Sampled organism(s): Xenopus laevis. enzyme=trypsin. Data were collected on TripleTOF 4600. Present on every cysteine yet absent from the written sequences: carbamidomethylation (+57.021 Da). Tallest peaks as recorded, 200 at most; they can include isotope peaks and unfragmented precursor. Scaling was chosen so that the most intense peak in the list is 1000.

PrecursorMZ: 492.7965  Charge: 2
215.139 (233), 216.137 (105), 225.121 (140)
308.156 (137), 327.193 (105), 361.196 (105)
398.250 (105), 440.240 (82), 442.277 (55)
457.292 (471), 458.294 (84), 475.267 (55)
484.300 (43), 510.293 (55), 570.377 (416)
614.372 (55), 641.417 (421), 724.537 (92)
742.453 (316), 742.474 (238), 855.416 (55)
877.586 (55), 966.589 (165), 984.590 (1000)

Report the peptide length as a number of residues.
9 residues long.

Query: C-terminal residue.
K, lysine.

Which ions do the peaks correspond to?
457.29 -> y4 | 570.38 -> y5 | 641.42 -> y6 | 742.45 -> y7 | 225.12 -> b2-H2O | 510.29 -> b5-H2O | 215.14 -> a2 | 984.59 -> prec | 398.25 -> internal ALGR | 458.29 -> y4 13C

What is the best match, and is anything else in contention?
ELTALGRPK
Conf.: 99%